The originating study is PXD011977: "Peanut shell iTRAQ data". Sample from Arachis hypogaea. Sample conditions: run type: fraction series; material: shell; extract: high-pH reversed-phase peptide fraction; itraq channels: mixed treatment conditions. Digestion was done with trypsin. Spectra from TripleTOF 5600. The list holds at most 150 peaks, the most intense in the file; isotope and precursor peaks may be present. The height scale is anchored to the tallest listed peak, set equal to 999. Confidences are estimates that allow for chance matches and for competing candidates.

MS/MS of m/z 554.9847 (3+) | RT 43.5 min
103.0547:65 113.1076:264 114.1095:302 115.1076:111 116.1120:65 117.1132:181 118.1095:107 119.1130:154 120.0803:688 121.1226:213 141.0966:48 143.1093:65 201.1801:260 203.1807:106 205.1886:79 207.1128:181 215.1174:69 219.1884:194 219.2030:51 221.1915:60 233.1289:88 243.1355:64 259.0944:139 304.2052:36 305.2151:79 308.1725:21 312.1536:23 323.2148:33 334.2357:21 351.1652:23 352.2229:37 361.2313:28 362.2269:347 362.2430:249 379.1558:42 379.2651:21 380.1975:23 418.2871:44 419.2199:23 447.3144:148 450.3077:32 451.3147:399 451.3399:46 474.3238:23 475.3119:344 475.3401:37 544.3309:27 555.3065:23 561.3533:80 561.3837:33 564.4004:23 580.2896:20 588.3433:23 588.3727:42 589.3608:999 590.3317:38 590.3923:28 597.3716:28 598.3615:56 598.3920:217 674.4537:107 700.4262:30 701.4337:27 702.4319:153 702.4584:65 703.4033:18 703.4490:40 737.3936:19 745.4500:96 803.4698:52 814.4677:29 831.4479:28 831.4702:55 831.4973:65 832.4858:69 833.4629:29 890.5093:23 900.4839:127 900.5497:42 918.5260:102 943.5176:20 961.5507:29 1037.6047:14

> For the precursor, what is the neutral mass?
Evaluating 3 × (m/z − 1.00728) gives 1661.932 Da.

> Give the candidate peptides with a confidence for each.
[iTRAQ8plex]-GLNLESFFK[iTRAQ8plex] [high]

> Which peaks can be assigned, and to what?
113.11 reporter ion, 114.11 reporter ion, 115.11 reporter ion, 116.11 reporter ion, 117.11 reporter ion, 118.11 reporter ion, 119.11 reporter ion, 121.12 reporter ion, 243.14 int LE, 305.22 tag ion, 334.24 a1, 362.23 b1, 447.31 a2, 451.31 y1, 475.31 b2, 561.35 a3, 589.36 b3, 598.39 y2, 674.45 a4, 702.46 b4, 745.45 y3, 814.47 b5-NH3, 831.50 b5, 832.49 y4, 900.48 b6-H2O, 918.53 b6, 943.52 y5-H2O, 961.55 y5

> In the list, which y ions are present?
y1, y2, y3, y4 and y5.

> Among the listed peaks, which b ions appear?
b1, b2, b3, b4, b5 and b6.